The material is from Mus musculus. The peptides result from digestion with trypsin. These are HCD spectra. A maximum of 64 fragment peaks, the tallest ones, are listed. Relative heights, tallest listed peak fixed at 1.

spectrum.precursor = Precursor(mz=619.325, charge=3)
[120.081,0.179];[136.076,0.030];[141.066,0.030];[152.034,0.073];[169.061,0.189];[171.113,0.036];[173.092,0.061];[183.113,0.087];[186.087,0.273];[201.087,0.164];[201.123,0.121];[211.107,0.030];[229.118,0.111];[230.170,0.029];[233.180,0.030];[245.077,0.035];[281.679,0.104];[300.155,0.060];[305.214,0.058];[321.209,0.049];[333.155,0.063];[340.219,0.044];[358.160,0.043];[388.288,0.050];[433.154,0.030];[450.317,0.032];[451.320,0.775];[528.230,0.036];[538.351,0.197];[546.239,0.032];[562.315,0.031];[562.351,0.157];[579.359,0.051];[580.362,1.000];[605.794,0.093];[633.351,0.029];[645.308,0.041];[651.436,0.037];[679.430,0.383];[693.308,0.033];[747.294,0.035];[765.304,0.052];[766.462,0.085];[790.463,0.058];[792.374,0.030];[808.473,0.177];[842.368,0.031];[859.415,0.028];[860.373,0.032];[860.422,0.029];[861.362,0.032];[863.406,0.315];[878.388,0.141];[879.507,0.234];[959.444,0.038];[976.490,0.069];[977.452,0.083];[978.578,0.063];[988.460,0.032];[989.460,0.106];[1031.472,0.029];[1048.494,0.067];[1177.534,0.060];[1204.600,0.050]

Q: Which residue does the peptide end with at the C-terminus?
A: Lysine, i.e. K.

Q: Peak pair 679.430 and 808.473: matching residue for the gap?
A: Spacing 129.043 -> glutamate (E), residue mass 129.043.

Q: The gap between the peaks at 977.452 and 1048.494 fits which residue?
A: The distance between the peaks is 71.042, which fits the residue mass of alanine (A), 71.037.

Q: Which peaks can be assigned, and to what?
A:
* 451.32 = y(1)
* 580.36 = y(2)
* 679.43 = y(3)
* 340.22 = y(3)++
* 808.47 = y(4)
* 879.51 = y(5)
* 978.58 = y(6)
* 186.09 = b(2)
* 333.16 = b(3)
* 765.30 = b(7)
* 878.39 = b(8)
* 977.45 = b(9)
* 1048.49 = b(10)
* 1177.53 = b(11)
* 562.35 = y(2)-H2O
* 281.68 = y(2)-H2O++
* 790.46 = y(4)-H2O
* 169.06 = b(2)-NH3
* 747.29 = b(7)-H2O
* 860.37 = b(8)-H2O
* 861.36 = b(8)-NH3
* 959.44 = b(9)-H2O
* 1031.47 = b(10)-NH3
* 171.11 = int. VA
* 173.09 = int. AE-CO
* 201.09 = int. AE
* 201.12 = int. EV-CO
* 211.11 = int. EV-H2O
* 229.12 = int. EV
* 245.08 = int. DE
* 300.16 = int. VAE
* 358.16 = int. DEL
* 433.15 = int. STDE
* 120.08 = immonium F
* 305.21 = tag ion

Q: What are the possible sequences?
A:
1. GQFSTDELVAEVEK(tmtpro) 0.99

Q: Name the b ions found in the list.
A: b2, b3, b7, b8, b9, b10 and b11.

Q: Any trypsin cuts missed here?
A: Zero.

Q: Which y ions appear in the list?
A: y1, y2, y3, y4, y5 and y6.